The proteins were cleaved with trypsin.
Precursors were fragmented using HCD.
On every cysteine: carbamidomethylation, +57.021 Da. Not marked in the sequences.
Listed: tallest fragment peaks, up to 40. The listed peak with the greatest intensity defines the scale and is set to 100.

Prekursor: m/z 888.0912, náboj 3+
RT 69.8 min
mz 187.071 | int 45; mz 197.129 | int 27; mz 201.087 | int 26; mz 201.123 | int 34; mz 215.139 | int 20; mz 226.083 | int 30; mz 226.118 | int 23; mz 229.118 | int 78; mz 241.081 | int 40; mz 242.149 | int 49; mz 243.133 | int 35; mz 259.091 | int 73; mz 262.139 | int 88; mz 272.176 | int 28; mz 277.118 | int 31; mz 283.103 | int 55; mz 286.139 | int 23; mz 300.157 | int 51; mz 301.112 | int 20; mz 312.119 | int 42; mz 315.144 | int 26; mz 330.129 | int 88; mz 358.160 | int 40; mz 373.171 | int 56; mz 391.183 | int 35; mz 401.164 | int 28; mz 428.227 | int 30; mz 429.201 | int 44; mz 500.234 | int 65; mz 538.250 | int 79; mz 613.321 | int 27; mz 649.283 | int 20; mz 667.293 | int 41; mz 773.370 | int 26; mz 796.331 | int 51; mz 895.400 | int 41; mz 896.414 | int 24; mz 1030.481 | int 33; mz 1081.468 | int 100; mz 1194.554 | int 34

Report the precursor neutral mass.
2661.252 Da. Working: subtract the proton mass 1.00728 from the m/z, then multiply by 3.

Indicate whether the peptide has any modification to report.
The answer is no.

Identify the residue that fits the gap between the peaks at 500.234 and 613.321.
Between the peaks lies a gap of 113.087, matching leucine or isoleucine (L/I), for which the residue mass is 113.084.

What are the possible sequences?
AVEEAIQWLEGNQLGEVEEFEDK
Estimated confidence: almost certain

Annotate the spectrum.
[(262.14, "y2+"), (391.18, "y3+"), (538.25, "y4+"), (667.29, "y5+"), (796.33, "y6+"), (895.40, "y7+"), (1081.47, "y9+"), (1194.55, "y10+"), (300.16, "b3+"), (429.20, "b4+"), (500.23, "b5+"), (613.32, "b6+"), (373.17, "y3-H2O+"), (649.28, "y5-H2O+"), (187.07, "internal EG"), (201.09, "internal EA"), (201.12, "internal VE-CO"), (215.14, "internal LE-CO"), (229.12, "internal VE"), (241.08, "internal EE-H2O"), (242.15, "internal IQ"), (243.13, "internal LE"), (259.09, "internal EE"), (277.12, "internal EF"), (283.10, "internal EGN-H2O"), (286.14, "internal GEV"), (301.11, "internal EGN"), (312.12, "internal EEA-H2O"), (315.14, "internal QW"), (330.13, "internal EEA"), (358.16, "internal VEE"), (428.23, "internal IQW")]